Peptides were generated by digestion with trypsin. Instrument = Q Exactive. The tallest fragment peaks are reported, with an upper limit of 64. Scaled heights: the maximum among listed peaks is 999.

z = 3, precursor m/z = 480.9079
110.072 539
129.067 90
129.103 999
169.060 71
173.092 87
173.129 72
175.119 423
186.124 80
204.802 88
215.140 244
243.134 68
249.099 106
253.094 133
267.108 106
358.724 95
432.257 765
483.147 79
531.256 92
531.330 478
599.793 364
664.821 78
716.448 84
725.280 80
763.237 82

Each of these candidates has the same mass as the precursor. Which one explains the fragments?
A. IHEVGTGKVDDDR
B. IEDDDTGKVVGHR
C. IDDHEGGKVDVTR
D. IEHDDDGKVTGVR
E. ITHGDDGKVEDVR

Answer: D (IEHDDDGKVTGVR).

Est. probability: 0.99
Peak identities:
432.257 y4
110.072 immonium H
531.330 y5
175.119 y1
599.793 y11^2
215.140 a2
253.094 internal HD
249.099 internal EH-H2O
267.108 internal EH
358.724 y7^2
531.256 y10^2
716.448 y7
725.280 b6
186.124 internal GK
483.147 internal HDDD
243.134 b2